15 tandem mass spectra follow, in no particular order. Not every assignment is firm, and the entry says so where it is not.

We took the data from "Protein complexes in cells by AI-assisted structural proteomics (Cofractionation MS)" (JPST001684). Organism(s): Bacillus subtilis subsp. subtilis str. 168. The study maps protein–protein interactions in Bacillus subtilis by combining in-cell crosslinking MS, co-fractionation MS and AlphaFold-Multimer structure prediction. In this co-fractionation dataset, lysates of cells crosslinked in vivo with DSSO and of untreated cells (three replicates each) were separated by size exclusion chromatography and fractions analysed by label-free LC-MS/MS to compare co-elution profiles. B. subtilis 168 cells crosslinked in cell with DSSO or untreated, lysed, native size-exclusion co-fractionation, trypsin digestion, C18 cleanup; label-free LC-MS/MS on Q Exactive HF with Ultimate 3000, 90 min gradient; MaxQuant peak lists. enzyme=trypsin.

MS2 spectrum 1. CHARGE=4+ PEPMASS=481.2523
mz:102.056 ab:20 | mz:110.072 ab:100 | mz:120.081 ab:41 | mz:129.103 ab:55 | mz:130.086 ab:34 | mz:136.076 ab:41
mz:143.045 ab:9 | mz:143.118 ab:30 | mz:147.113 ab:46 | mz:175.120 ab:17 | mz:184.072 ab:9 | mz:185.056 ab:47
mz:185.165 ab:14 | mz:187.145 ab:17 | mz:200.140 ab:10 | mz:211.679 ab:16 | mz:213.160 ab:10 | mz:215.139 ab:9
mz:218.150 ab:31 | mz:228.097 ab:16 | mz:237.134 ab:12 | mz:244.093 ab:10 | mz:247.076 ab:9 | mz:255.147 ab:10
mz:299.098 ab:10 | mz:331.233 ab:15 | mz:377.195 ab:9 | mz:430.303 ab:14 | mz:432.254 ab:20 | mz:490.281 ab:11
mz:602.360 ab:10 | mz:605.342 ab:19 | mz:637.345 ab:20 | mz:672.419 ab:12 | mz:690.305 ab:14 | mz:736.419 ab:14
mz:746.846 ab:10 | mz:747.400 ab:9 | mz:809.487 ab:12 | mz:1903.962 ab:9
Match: SN(-17.03)NEHGVAHAIHELVLAK
Posterior probability: 0.50
Competing matches: SNN(-17.03)EHGVAHAIHELVLAK, probability 0.20; something else, probability 0.30
The site of the modification is ambiguous.
Neutral mass: 1920.980 Da
Peak labels under the best match:
imm(E)	102.06
imm(H)	110.07
y1-H2O	129.10
y1-NH3	130.09
y1	147.11
b2	185.06
internal LV-CO	185.17
y2-H2O	200.14
internal LV	213.16
y2	218.15
internal NE	244.09
b3	299.10
y3	331.23
y4	430.30
y6	672.42
b13++	690.31
b14++	746.85
y7	809.49

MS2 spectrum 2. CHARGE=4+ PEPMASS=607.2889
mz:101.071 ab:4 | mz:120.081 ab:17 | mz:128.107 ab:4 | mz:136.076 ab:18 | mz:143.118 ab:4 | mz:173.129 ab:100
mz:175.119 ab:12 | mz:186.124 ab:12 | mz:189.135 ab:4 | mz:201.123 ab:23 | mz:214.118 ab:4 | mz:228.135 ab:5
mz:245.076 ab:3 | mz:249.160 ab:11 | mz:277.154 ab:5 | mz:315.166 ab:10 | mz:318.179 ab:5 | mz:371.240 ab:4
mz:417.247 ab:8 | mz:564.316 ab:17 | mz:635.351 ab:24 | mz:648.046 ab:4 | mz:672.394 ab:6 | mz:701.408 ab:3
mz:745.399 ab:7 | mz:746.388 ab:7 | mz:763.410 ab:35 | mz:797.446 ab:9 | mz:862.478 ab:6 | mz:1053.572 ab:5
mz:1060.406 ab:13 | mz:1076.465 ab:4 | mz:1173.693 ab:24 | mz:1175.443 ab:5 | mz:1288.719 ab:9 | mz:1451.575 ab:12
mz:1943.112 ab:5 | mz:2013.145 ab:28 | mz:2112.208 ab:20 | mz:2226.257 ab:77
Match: IYDPHTYEGMEDLVQAFVE(+14.02)R
Posterior probability: 0.85
Competing matches: IYDPHTYEGMEDLVQAFVER(+14.02), probability 0.05
The site of the modification is ambiguous.
Precursor error: +0.2 ppm; Explained intensity: 33%; Neutral mass: 2425.126 Da
Peak labels under the best match:
imm(Q)	101.07
imm(F)	120.08
imm(Y)	136.08
y1	175.12
a2	249.16
b2	277.15
y2	318.18
y3	417.25
y4	564.32
y5	635.35
y6-H2O	745.40
y6-NH3	746.39
y6	763.41
y7	862.48
b9	1076.47
b12	1451.58

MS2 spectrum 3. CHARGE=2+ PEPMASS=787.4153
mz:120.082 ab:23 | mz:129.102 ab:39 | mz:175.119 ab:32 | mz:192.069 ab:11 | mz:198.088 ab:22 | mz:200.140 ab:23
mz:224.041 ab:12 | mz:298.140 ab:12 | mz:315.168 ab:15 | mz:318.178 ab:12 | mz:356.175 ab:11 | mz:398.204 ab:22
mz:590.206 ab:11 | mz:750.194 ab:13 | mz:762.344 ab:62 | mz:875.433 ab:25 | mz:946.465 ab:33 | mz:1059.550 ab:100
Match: SLNTVLALPMSEE(+14.02)R
Posterior probability: 0.75
Competing matches: SLNTVLALPMSE(+14.02)ER, probability 0.15
The site of the modification is ambiguous.
Neutral mass: 1572.816 Da
Peak labels under the best match:
y1	175.12
b3-NH3	298.14
b3	315.17
y2	318.18
b4-H2O	398.20
y6	762.34
y7	875.43
y8	946.47
y9	1059.55

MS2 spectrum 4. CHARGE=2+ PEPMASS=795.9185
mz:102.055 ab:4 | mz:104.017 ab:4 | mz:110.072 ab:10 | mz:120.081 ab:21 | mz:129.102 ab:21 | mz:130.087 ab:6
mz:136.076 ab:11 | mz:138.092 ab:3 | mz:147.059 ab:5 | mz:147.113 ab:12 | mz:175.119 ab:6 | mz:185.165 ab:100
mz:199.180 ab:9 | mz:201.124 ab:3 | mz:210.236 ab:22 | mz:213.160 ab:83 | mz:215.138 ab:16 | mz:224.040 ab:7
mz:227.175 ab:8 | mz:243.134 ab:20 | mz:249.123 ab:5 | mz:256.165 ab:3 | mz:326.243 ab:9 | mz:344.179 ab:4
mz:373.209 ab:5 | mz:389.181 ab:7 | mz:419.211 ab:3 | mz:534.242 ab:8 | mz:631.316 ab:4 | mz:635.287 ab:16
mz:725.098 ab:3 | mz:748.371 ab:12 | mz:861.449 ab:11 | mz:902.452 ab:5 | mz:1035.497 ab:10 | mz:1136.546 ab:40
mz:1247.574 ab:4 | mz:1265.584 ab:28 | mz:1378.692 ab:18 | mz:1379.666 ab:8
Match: VIIETC[+71.0371]LLTDE[+14.0157]EK
Posterior probability: 0.20
Competing matches: VIIETC[+71.0371]LLTDEE[+14.0157]K, probability 0.20; something else, probability 0.60
The site of the modification is ambiguous.
Neutral mass: 1589.822 Da
Peak labels under the best match:
imm(E)	102.06
y1-H2O	129.10
y1-NH3	130.09
y1	147.11
a2	185.17
internal II-CO	199.18
b2	213.16
internal LT	215.14
internal II	227.18
internal IE	243.13
b3	326.24
internal IET	344.18
internal TC[+71.0371]L	389.18
y3	419.21
y4	534.24
y5	635.29
y6	748.37
y7	861.45
y8	1035.50
y9	1136.55
y10-H2O	1247.57
y10	1265.58
y11	1378.69

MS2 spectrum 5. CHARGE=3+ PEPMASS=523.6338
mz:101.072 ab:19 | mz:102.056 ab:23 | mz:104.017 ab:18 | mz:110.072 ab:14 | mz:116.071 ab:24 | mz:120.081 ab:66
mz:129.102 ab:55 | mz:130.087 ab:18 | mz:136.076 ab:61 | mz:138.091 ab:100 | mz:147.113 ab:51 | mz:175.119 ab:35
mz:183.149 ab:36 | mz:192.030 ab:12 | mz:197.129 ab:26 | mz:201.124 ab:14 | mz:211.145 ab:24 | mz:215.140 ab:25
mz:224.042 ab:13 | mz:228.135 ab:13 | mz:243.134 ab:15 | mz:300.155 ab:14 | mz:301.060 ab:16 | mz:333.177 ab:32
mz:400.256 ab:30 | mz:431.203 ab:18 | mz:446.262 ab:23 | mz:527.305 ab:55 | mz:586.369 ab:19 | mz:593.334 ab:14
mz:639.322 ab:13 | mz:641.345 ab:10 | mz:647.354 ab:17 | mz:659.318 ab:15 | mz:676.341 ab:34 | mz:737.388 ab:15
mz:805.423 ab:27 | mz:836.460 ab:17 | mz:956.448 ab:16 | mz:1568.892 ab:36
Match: RRVDELAE(+14.02)ALNLR
Posterior probability: 0.35
Competing matches: something else, probability 0.65
Neutral mass: 1567.880 Da
Peak labels:
imm(E)	102.06
y1	175.12
b4	527.31
y5	586.37
b5-NH3	639.32
b11++	641.35
p	1568.89

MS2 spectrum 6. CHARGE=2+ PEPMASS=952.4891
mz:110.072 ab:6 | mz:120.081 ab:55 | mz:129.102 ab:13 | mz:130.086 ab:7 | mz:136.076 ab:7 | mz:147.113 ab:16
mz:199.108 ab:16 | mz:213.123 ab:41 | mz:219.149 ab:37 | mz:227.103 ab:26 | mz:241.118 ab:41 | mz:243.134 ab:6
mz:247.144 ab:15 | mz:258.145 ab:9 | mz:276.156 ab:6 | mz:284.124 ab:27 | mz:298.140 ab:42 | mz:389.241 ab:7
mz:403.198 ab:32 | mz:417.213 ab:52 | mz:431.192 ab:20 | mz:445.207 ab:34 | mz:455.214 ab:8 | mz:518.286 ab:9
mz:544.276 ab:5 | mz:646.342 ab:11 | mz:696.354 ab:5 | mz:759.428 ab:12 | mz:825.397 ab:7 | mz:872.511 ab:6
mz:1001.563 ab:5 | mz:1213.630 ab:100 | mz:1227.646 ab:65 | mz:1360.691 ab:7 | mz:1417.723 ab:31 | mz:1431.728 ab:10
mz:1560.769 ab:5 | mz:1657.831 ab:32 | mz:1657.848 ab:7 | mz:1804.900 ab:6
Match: VFPE(+14.02)GFPDELLQELEK
Posterior probability: 0.90
Precursor error: +1.1 ppm; Explained intensity: 67%; Neutral mass: 1902.964 Da
Peak labels:
imm(F)	120.08
y1-H2O	129.10
y1-NH3	130.09
y1	147.11
internal PE(+14.02)-CO	213.12
a2	219.15
internal PE(+14.02)	241.12
internal EL	243.13
b2	247.14
y2-H2O	258.15
y2	276.16
internal PE(+14.02)G	298.14
y3	389.24
internal FPE(+14.02)G	445.21
internal PDEL	455.21
y4	518.29
b5	544.28
y5	646.34
internal PDELLQ	696.35
y6	759.43
y7	872.51
y10	1213.63
y11	1360.69
y12	1417.72
y13	1560.77
y14	1657.83
y15	1804.90

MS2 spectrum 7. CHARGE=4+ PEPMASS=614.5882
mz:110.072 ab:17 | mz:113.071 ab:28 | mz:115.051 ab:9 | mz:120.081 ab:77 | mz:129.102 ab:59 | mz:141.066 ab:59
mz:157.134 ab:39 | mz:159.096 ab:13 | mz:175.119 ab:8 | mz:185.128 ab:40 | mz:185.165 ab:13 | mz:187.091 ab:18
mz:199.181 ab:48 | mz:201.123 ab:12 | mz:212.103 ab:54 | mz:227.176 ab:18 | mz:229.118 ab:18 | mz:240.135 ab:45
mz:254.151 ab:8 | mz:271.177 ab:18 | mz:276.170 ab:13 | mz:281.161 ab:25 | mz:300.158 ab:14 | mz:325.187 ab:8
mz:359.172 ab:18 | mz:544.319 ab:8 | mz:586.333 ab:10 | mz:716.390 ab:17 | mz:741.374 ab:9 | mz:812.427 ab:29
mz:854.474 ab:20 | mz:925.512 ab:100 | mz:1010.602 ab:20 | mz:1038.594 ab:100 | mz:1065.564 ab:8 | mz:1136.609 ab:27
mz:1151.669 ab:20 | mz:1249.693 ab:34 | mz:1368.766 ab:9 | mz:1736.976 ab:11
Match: none found
Neutral mass: 2454.324 Da

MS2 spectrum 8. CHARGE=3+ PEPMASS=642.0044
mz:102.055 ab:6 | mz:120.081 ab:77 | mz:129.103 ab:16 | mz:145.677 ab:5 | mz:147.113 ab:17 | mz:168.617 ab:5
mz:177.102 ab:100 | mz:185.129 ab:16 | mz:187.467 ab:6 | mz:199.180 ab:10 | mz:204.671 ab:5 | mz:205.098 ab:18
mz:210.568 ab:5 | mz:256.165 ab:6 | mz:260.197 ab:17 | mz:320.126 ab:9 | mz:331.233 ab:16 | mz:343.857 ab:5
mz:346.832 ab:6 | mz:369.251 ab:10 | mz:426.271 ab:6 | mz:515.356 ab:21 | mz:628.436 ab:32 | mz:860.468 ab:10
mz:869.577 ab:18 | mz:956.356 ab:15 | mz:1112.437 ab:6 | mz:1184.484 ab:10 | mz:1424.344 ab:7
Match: GFDGDALEEVGAIIALALK and a sodium ion in place of a proton (+21.982 Da), position not fixed by the fragments
Posterior probability: 0.90
Neutral mass: 1922.991 Da
Peak labels:
imm(E)	102.06
imm(F)	120.08
y1-H2O	129.10
y1	147.11
a2	177.10
internal AL	185.13
b2	205.10
internal ALA	256.17
y2	260.20
b3	320.13
y3	331.23
internal AIIA	369.25
y5	515.36
y6	628.44
y17++	860.47
y9	869.58
b9	956.36
b11	1112.44

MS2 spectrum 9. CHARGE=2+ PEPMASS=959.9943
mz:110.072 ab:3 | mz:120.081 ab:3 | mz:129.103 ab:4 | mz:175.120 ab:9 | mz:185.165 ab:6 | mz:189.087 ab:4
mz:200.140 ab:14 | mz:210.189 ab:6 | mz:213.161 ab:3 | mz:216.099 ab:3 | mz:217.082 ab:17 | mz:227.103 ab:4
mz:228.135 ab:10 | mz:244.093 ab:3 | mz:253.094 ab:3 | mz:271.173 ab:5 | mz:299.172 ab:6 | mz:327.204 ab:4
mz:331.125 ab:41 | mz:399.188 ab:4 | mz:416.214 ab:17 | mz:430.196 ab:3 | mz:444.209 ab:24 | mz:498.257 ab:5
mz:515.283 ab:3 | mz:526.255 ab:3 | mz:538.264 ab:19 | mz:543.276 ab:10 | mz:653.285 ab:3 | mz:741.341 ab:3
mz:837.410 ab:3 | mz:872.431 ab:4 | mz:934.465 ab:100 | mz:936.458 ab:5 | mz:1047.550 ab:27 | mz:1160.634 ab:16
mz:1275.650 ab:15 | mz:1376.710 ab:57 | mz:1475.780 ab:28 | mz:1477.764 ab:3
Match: SQ(+0.98)NIVTDLLPALDSFER
Posterior probability: 0.65
Competing matches: SQN(+0.98)IVTDLLPALDSFER, probability 0.30
The site of the modification is ambiguous.
Neutral mass: 1917.974 Da
Peak labels under the best match:
imm(F)	120.08
y1	175.12
internal IV-CO	185.17
a2	189.09
internal NI-CO	200.14
internal IV	213.16
internal Q(+0.98)N-CO	216.10
b2	217.08
internal NI	228.14
internal Q(+0.98)N	244.09
internal NIV	327.20
b3	331.13
a4	416.21
b4	444.21
a5	515.28
b5-NH3	526.26
y4	538.26
b5	543.28
y5	653.29
b7-H2O	741.34
y7	837.41
b8	872.43
y8	934.47
y9	1047.55
y10	1160.63
y11	1275.65
y12	1376.71
y13	1475.78

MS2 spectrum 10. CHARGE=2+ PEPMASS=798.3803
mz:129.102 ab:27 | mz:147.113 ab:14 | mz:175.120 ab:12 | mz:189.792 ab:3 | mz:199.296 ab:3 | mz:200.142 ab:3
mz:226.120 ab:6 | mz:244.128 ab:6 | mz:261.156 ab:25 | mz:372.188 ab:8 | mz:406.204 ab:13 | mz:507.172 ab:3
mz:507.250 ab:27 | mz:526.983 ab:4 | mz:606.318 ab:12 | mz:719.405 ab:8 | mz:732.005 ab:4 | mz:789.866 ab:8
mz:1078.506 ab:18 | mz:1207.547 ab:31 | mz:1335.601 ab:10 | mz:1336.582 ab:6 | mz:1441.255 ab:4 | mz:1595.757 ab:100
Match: MEQN[+0.9840]KC[+71.0371]ALVTGSSR
Posterior probability: 0.60
Competing matches: MEQ[+0.9840]NKC[+71.0371]ALVTGSSR, probability 0.20; something else, probability 0.20
Neutral mass: 1594.746 Da
Peak labels under the best match:
y1	175.12
internal QN[+0.9840]K	372.19
y4	406.20
y5	507.25
y6	606.32
y7	719.41
p-NH3++	789.87
p	1595.76

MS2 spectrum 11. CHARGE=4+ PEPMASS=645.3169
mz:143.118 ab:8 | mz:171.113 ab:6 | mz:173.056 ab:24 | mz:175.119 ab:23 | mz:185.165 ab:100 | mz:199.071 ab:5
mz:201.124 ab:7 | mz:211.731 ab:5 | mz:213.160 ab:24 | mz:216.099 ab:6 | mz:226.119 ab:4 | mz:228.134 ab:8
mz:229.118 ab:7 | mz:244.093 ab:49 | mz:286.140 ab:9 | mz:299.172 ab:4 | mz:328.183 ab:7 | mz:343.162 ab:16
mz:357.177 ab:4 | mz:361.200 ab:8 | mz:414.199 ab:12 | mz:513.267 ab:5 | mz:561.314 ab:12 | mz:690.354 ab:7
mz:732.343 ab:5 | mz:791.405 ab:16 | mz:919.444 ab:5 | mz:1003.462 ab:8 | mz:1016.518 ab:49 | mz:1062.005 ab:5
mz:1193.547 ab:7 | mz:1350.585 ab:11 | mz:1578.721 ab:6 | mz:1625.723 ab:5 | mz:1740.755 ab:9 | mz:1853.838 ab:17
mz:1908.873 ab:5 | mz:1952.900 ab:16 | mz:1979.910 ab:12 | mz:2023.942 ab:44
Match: VLDGAVAVLDAQSGVEPQTETVWR, carrying a calcium ion in place of two protons (+37.947 Da) at an undetermined site
Posterior probability: 0.90
Neutral mass: 2577.238 Da
Peak labels:
internal AV-CO	143.12
internal AV	171.11
internal DG	173.06
y1	175.12
a2	185.17
internal TV	201.12
b2	213.16
internal QS	216.10
internal PQ	226.12
internal GAV	228.13
internal LD	229.12
internal DGA	244.09
internal LDG	286.14
internal GAVA	299.17
b3	328.18
internal DGAV	343.16
internal LDGA	357.18
y2	361.20
y4	561.31
y5	690.35
y6	791.41
y18-H2O++	1003.46
y8	1016.52
y19++	1062.01
y14	1625.72
y15	1740.76
y16	1853.84
y17	1952.90
y18	2023.94

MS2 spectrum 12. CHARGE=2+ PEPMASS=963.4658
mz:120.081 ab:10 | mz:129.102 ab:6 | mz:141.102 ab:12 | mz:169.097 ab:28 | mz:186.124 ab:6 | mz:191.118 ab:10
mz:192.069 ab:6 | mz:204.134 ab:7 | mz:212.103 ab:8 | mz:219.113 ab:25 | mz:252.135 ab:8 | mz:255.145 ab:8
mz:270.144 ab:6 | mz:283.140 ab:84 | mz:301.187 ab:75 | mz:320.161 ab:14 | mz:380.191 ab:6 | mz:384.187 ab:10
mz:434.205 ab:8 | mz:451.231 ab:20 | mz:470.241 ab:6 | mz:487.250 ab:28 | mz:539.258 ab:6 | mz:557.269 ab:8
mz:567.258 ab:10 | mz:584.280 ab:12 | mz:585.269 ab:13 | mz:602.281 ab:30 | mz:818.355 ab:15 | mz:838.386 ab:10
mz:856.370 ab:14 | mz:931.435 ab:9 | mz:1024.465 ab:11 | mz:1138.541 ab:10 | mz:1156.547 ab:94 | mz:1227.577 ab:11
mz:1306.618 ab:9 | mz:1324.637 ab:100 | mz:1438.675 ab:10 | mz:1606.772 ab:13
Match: FATPANPAPQLSEN(+0.98)GEPGK
Posterior probability: 0.98
Precursor error: +0.2 ppm; Explained intensity: 72%; Neutral mass: 1924.917 Da
Peak labels:
imm(F)	120.08
y1-H2O	129.10
internal PA-CO	141.10
internal PA	169.10
y2-H2O	186.12
a2	191.12
y2	204.13
internal NP	212.10
b2	219.11
internal ATP-H2O	252.14
internal ATP	270.14
internal PAN	283.14
y3	301.19
b3	320.16
internal PANP	380.19
internal TPAN	384.19
internal PANPA	451.23
b5-H2O	470.24
y5	487.25
b6-H2O	584.28
b6-NH3	585.27
y8	818.36
y9	931.44
y11-H2O	1138.54
y11	1156.55
y12	1227.58
y14	1438.68
y16	1606.77

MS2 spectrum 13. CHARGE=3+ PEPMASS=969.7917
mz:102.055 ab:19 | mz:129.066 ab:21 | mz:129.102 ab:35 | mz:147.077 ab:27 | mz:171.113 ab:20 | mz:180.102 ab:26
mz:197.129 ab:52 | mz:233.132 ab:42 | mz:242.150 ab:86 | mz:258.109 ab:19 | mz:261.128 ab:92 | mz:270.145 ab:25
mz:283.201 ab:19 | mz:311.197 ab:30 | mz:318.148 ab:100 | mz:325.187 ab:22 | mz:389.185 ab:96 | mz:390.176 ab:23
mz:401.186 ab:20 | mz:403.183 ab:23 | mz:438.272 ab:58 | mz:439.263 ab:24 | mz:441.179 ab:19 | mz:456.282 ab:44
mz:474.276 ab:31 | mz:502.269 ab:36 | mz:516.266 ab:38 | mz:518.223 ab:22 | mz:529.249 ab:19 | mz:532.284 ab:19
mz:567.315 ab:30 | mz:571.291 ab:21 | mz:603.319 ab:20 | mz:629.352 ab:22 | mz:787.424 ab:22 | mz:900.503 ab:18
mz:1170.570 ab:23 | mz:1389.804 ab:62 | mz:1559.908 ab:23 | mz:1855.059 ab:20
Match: none found
Neutral mass: 2906.353 Da

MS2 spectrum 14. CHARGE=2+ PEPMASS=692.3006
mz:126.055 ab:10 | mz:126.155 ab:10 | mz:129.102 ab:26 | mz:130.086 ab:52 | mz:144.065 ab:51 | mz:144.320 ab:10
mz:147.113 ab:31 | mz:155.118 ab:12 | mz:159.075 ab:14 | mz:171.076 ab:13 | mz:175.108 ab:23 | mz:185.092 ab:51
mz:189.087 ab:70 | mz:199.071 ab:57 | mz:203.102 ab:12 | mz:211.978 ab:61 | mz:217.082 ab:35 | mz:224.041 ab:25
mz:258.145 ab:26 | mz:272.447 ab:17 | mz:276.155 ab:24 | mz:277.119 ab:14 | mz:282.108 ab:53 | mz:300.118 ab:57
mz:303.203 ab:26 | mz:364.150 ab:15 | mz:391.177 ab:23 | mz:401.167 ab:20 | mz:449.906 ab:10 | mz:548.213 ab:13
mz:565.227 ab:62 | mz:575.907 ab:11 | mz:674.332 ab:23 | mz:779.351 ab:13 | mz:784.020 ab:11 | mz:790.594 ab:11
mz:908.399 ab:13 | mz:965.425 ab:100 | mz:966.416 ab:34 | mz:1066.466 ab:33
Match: unknown
Neutral mass: 1382.587 Da

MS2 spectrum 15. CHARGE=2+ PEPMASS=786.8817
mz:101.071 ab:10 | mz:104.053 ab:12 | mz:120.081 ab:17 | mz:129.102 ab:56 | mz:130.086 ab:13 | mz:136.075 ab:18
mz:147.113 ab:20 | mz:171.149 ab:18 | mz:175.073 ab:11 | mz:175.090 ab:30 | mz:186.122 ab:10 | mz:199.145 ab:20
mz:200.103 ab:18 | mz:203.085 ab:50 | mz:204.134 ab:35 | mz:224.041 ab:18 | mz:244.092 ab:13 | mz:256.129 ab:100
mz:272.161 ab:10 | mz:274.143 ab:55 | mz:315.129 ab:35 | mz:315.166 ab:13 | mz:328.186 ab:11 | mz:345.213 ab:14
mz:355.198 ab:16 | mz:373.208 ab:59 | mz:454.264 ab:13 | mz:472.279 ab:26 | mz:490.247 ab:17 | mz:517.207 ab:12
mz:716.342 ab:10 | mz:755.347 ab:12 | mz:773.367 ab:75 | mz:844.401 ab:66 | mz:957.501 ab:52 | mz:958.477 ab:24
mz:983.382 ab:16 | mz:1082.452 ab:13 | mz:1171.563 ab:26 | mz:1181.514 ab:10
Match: MAAQDVLAGPEAEE(+14.02)K
Posterior probability: 0.80
Competing matches: MAAQDVLAGPEAE(+14.02)EK, probability 0.05
The site of the modification is ambiguous.
Neutral mass: 1571.749 Da
Peak labels under the best match:
imm(Q)	101.07
imm(M)	104.05
y1-H2O	129.10
y1-NH3	130.09
y1	147.11
a2	175.09
b2	203.09
y2-H2O	272.16
internal AQD	315.13
internal DVL	328.19
y4	490.25
b5	517.21
y6	716.34
y7-H2O	755.35
y7	773.37
y8	844.40
y9	957.50
y11	1171.56